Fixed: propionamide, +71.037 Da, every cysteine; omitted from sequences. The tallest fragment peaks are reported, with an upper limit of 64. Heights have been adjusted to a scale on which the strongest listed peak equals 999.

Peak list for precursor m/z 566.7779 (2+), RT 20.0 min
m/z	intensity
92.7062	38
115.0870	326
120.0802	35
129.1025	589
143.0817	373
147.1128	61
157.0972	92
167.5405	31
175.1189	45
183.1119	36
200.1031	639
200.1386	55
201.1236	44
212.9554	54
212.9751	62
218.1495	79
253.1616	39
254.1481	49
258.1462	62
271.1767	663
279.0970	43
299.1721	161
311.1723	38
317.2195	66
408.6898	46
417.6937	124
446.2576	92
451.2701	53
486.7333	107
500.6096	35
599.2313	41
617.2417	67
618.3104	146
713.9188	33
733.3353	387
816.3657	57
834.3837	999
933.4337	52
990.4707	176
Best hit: AAGVTDGDEVAK
Confidence: almost certain, 99%
Runners-up: none
Formula: C46H77N13O20
Precursor mass error: +0.4 ppm
Share of listed intensity explained: 88%
Cleavages seen: 9 of 11
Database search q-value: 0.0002
Source protein: Adenosine 5'-monophosphoramidase HINT2 (HINT2, Q8SQ21)
Protein positions: 31-42
Organism: Bos taurus
Measured neutral mass: 1131.541 Da
Termini: one end was not made by the enzyme
Identified fragments:
ion	m/z
y1	147.1128
y2	218.1495
y3	317.2195
y4	446.2576
y6	618.3104
y7	733.3353
y8	834.3837
y8++	417.6937
y10	990.4707
b2	143.0817
b3	200.1031
b4	299.1721
y1-H2O	129.1025
y2-H2O	200.1386
y2-NH3	201.1236
y8-H2O	816.3657
y8-H2O++	408.6898
y10-H2O++	486.7333
a2	115.0870
a4	271.1767
GV internal	157.0972
GVT internal	258.1462

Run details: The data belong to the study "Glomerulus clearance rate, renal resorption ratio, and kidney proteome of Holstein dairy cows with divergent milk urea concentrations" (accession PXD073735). Source species: Bos taurus. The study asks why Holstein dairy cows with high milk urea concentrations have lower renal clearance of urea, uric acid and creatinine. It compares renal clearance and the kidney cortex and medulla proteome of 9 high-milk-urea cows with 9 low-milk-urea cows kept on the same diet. Sample conditions: strain: German Holstein; material: kidney cortex and medulla; medium: total mixed ration, 15% crude protein. Enzymatic digestion was performed using trypsin. Spectra were acquired on Q Exactive HF.